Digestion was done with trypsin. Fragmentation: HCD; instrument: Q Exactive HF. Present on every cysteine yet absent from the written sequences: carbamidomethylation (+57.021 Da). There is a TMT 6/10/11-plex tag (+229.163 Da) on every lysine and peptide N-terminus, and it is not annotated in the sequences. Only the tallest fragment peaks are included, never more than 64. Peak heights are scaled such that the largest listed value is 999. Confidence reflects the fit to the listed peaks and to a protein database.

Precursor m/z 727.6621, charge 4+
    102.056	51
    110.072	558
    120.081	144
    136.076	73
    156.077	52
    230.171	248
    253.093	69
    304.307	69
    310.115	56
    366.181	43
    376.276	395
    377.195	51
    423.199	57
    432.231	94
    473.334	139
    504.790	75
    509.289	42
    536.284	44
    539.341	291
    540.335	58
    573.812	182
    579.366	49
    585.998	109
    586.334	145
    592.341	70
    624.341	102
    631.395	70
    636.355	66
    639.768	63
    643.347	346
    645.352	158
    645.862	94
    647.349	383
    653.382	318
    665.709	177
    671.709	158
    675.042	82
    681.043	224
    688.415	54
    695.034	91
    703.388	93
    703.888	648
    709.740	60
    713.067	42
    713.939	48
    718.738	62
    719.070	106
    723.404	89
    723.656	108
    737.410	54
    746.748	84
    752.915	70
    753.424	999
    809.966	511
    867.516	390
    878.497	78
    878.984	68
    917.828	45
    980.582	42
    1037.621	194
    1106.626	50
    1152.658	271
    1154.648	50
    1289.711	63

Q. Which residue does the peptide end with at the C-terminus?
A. K, lysine.

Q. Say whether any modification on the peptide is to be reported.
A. Yes, report deamidation on N12.

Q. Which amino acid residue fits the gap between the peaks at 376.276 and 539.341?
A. The gap equals 163.065 and corresponds to tyrosine (Y), which has a residue mass of 163.063.

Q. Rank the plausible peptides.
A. SDKNNEFIVIHN[Deamidated]GIITNYK
Confidence in the match: 0.99

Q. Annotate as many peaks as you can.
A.
- immonium E, 102.06
- immonium H, 110.07
- immonium F, 120.08
- immonium Y, 136.08
- tag ion, 230.17
- HN[Deamidated] internal, 253.09
- HN[Deamidated]G internal, 310.12
- IHN[Deamidated] internal, 366.18
- y1, 376.28
- IHN[Deamidated]G internal, 423.20
- b2, 432.23
- b5^2, 509.29
- y2, 539.34
- b6^2, 573.81
- b11^3, 586.00
- b11^3 13C, 586.33
- b12^3, 624.34
- y3-17, 636.36
- b13^3, 643.35
- y9^2, 645.35
- b7^2, 647.35
- y3, 653.38
- b14^3, 681.04
- b8^2, 703.89
- b15^3, 718.74
- b15^3 13C, 719.07
- precursor-17^4, 723.40
- precursor-17^4 13C, 723.66
- y4-17, 737.41
- b9^2, 753.42
- b10^2, 809.97
- y5, 867.52
- b11^2, 878.50
- y7, 1037.62
- y8, 1152.66
- y9, 1289.71

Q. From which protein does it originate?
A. Glutamine--fructose-6-phosphate aminotransferase [isomerizing] 1 (Gfpt1, P82808), residues 112 to 130.

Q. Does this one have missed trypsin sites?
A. 1 missed: after K3.

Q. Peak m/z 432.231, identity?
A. The identity of the m/z 432.231 peak is b2: the first 2 residues (SD), charge 1+.

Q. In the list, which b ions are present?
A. b2, b5, b6, b7, b8, b9, b10, b11, b12, b13, b14 and b15.